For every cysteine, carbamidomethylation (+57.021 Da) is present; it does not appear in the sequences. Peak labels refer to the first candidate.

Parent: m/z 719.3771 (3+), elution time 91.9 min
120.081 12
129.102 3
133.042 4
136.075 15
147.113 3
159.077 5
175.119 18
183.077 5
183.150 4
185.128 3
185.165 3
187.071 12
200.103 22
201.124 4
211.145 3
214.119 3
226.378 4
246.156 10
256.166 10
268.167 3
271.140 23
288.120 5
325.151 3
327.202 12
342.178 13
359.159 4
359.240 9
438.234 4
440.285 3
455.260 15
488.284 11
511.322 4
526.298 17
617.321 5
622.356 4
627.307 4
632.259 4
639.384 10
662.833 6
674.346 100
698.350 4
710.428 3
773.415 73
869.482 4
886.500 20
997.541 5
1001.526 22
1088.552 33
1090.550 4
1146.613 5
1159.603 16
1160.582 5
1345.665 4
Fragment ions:
159.077  int TG
175.119  y1
183.077  b2-NH3
185.128  int AI
187.071  int GE
200.103  b2
246.156  y2
256.166  int AAI
271.140  b3
288.120  int TGE
325.151  b4-NH3
327.202  int AAIA
342.178  b4
359.159  int ATGE
359.240  y3
438.234  b5-NH3
455.260  b5
488.284  y4
526.298  b6
617.321  y5
622.356  b7-NH3
639.384  b7
674.346  y6
710.428  b8
773.415  y7
869.482  y8-NH3
886.500  y8
997.541  b11
1001.526  y9
1088.552  y10
1159.603  y11
1345.665  y13
Putative IDs: {"AQAAIALATGEASDIVGEELAR": 0.99}
PTMs: none
Mass error: -1.2 ppm
Backbone bonds with an ion: 19 of 21
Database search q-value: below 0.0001
From protein: SLH domain-containing protein (LOC101254456, A0A3Q7FH76)
Protein positions: 618-639
Taxon: Solanum lycopersicum

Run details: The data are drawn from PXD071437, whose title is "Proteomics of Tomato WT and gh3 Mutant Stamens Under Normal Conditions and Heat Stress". The origin of the sample is Solanum lycopersicum. Recorded for this sample: strain: Micro-Tom; material: stamens from 10 mm floral buds. Proteolysis was carried out with trypsin. Data were collected on Q Exactive.